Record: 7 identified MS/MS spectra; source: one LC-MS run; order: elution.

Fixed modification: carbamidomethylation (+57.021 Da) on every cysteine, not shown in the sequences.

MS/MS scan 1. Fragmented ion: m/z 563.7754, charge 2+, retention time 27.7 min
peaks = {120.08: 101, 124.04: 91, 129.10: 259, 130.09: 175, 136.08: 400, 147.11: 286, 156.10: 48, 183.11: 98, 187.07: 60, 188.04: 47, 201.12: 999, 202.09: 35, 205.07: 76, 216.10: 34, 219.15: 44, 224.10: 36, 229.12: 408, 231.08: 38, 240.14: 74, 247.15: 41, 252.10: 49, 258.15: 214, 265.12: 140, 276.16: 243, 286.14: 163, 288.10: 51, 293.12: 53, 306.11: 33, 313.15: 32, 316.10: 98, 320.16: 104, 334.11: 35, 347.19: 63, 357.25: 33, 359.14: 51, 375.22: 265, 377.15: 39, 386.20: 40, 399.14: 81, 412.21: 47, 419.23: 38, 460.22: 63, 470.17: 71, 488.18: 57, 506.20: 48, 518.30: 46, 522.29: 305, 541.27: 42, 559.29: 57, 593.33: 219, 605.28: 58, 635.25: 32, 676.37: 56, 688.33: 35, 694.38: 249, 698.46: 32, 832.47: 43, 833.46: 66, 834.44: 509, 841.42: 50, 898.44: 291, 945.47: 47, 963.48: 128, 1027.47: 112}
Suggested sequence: VEGM(ox)TAFVEK
Probability: 0.99
Also possible: nothing close
Elemental formula: C49H79N11O17S
Explained intensity: 73%
Backbone bonds with an ion: 9 of 9
Annotated peaks:
120.08,Imm-F
129.10,y(1)-H2O
130.09,y(1)-NH3
147.11,y(1)
187.07,internal EG
201.12,a(2)
205.07,internal GM(ox)
219.15,internal FV-CO
229.12,b(2)
247.15,internal FV
258.15,a(3)
276.16,y(2)
286.14,b(3)
288.10,internal GM(ox)T-H2O
306.11,internal GM(ox)T
316.10,internal EGM(ox)-H2O
320.16,internal TAF
334.11,internal EGM(ox)
375.22,y(3)
377.15,internal GM(ox)TA
412.21,y(7)-H2O^2+
419.23,internal TAFV
522.29,y(4)
593.33,y(5)
676.37,y(6)-H2O
688.33,b(7)-CH4SO
694.38,y(6)
834.44,y(8)-CH4SO
841.42,y(7)
898.44,y(8)
963.48,y(9)-CH4SO
1027.47,y(9)

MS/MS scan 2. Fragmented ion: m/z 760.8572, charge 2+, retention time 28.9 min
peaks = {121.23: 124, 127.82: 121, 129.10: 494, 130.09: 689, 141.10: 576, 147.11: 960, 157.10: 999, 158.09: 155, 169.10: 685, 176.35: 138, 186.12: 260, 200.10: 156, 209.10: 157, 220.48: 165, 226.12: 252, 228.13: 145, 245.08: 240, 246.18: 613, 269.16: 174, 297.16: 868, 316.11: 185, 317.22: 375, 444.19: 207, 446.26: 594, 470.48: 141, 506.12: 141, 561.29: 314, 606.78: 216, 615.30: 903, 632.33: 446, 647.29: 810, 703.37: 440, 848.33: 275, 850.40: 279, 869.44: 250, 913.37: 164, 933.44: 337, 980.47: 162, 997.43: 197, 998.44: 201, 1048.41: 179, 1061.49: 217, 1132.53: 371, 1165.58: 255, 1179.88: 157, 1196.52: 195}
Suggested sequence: VGAPAQM(ox)M(ox)AADEAVK
Probability: 0.99
Also possible: nothing close
Elemental formula: C62H105N17O23S2
Explained intensity: 80%
Backbone bonds with an ion: 12 of 14
Annotated peaks:
129.10,a(2)
130.09,y(1)-NH3
141.10,internal AP-CO
147.11,y(1)
157.10,b(2)
169.10,internal AP
200.10,internal AQ
226.12,internal GAP
228.13,b(3)
245.08,internal DE
246.18,y(2)
297.16,internal PAQ
316.11,internal ADE
317.22,y(3)
444.19,internal PAQM(ox)
446.26,y(4)
561.29,y(5)
615.30,y(6)-NH3
632.33,y(6)
647.29,y(12)^2+
703.37,y(7)
850.40,y(8)
933.44,y(9)-CH4SO
997.43,y(9)
998.44,y(9) iso1
1061.49,y(10)-CH4SO
1132.53,y(11)-CH4SO
1196.52,y(11)

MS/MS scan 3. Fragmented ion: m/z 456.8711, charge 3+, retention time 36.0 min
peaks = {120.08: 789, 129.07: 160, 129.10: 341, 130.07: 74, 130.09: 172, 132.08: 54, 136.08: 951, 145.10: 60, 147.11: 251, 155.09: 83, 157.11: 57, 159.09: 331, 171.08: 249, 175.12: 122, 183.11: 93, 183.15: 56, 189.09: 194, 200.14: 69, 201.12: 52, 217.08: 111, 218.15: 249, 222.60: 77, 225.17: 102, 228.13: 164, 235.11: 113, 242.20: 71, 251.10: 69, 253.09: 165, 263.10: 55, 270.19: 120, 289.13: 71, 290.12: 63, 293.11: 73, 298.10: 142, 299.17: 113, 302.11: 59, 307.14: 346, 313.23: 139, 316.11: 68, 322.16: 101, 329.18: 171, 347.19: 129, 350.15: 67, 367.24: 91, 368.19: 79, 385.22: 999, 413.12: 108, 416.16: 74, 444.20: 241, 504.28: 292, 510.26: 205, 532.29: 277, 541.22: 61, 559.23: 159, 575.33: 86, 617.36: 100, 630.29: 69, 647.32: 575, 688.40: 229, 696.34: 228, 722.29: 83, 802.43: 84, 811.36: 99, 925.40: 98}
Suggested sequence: RLDFDYDHCK
Probability: 0.99
Also possible: nothing close
Elemental formula: C59H85N17O19S
Explained intensity: 58%
Backbone bonds with an ion: 8 of 9
Annotated peaks:
120.08,Imm-F
129.10,y(1)-H2O
130.09,y(1)-NH3
136.08,Imm-Y
147.11,y(1)
222.60,y(3)^2+
235.11,internal DF-CO
242.20,a(2)
253.09,internal DH
263.10,internal DF
270.19,b(2)
289.13,y(2)-H2O
290.12,y(2)-NH3
298.10,internal HC
307.14,y(2)
368.19,b(3)-NH3
385.22,b(3)
413.12,internal DHC
416.16,internal YDH
444.20,y(3)
532.29,b(4)
541.22,y(4)-H2O
559.23,y(4)
630.29,b(5)-NH3
647.32,b(5)
722.29,y(5)
925.40,b(7)

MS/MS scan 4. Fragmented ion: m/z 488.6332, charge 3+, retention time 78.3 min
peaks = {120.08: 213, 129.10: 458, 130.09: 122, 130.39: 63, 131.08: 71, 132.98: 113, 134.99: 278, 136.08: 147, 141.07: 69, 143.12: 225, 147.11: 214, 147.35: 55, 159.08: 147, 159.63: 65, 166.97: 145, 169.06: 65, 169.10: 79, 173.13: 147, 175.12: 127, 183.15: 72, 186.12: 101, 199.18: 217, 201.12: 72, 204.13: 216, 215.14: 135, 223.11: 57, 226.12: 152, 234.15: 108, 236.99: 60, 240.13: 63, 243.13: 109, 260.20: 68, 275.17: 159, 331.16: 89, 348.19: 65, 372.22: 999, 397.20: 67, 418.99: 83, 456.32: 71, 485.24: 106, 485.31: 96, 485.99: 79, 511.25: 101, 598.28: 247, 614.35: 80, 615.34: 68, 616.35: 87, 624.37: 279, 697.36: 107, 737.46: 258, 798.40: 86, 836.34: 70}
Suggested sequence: KPIEGVLLEIPAGK
Probability: 0.99
Also possible: nothing close
Elemental formula: C68H118N16O19
Explained intensity: 42%
Backbone bonds with an ion: 8 of 13
Annotated peaks:
129.10,y(1)-H2O
130.09,y(1)-NH3
147.11,y(1)
186.12,y(2)-H2O
204.13,y(2)
226.12,internal PAG
275.17,y(3)
372.22,y(4)
485.31,y(5)
614.35,y(6)
624.37,b(6)
737.46,b(7)

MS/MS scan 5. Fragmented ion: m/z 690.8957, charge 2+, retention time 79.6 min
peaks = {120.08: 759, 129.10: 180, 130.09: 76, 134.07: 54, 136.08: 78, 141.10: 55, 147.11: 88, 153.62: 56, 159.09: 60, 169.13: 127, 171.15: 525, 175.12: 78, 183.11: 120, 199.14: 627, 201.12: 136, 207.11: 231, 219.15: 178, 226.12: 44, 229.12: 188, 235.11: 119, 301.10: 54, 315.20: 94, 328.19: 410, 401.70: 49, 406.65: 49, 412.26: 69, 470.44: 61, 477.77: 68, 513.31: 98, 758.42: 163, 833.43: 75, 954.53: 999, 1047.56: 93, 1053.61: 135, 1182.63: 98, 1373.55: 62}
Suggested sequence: VVEVPVGENIIGR
Probability: 0.90
Also possible: nothing close
Elemental formula: C61H105N17O19
Explained intensity: 54%
Backbone bonds with an ion: 5 of 12
Annotated peaks:
171.15,a(2)
175.12,y(1)
199.14,b(2)
201.12,internal VE-CO
229.12,internal VE
328.19,b(3)
477.77,y(9)^2+
758.42,y(7)
954.53,y(9)
1053.61,y(10)
1182.63,y(11)

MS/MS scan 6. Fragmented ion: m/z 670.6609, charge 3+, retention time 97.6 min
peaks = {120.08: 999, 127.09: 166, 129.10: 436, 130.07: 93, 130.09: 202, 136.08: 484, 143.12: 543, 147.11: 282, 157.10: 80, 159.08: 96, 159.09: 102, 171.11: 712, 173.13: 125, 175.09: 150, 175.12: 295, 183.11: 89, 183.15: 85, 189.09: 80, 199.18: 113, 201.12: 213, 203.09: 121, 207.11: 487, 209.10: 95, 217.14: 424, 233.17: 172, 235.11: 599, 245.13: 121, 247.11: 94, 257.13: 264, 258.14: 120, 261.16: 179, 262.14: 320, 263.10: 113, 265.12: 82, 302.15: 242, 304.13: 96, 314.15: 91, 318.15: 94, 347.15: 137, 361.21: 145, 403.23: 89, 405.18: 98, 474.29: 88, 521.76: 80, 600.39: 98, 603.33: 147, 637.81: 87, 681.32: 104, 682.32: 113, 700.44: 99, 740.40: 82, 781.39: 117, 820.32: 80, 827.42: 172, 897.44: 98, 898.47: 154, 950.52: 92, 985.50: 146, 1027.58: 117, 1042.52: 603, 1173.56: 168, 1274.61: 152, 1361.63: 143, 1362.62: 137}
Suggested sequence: VAMLSFSTMGSASHELVDK
Probability: 0.99
Also possible: nothing close
Elemental formula: C86H140N22O29S2
Explained intensity: 68%
Backbone bonds with an ion: 15 of 18
Annotated peaks:
120.08,Imm-F
129.10,y(1)-H2O
130.09,y(1)-NH3
143.12,a(2)
147.11,y(1)
159.08,internal SA
171.11,b(2)
173.13,internal LS-CO
175.09,internal AM-CO
183.11,internal LS-H2O
189.09,internal ST
201.12,internal LS
203.09,internal AM
207.11,internal SF-CO
217.14,internal ML-CO
235.11,internal SF
245.13,internal ML
262.14,y(2)
302.15,b(3)
361.21,y(3)
474.29,y(4)
521.76,y(10)^2+
603.33,y(5)
637.81,y(12)^2+
681.32,y(13)^2+
740.40,y(6)
827.42,y(7)
898.47,y(8)
985.50,y(9)
1042.52,y(10)
1173.56,y(11)
1274.61,y(12)
1361.63,y(13)

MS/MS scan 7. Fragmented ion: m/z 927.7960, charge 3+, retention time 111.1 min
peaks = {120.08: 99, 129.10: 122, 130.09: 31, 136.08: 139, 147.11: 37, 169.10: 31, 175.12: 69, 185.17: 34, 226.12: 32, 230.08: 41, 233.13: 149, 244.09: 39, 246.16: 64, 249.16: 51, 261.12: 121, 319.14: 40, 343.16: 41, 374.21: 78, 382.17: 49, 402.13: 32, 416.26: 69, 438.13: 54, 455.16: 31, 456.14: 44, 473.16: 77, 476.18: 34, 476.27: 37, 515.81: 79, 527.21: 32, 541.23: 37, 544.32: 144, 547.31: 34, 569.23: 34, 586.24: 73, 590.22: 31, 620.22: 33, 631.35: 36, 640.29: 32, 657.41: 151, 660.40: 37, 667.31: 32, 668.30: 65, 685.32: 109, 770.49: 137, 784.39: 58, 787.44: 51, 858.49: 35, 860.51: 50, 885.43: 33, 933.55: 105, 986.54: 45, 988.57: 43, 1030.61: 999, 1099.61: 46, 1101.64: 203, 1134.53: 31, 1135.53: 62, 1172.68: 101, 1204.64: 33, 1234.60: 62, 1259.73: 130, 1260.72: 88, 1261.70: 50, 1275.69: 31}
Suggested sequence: KVIGSDTFDNGVICASEQSIIAETVK
Probability: 0.90
Also possible: nothing close
Elemental formula: C119H197N31O43S
Explained intensity: 13%
Backbone bonds with an ion: 9 of 25
Annotated peaks:
120.08,Imm-F
129.10,y(1)-H2O
130.09,y(1)-NH3
147.11,y(1)
476.27,y(4)
547.31,y(5)
660.40,y(6)
860.51,y(8)
988.57,y(9)
1099.61,y(10)-H2O
1134.53,b(11)
1204.64,y(11)
1275.69,y(12)

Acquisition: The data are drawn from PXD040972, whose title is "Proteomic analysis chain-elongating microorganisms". Cell pellets lysed by bead beating in TEAB/NaDOC/B-PER, TCA precipitation, reduction, alkylation, trypsin digestion, HLB SPE; nanoLC C18 (EASY-nLC 1200) with Q Exactive Plus Orbitrap, DDA top 10, label-free quantification. The sample: organism: Clostridium kluyveri-dominated enrichment culture; material: cell pellet; medium: mineral medium. For digestion, trypsin was used. Fragmentation by HCD.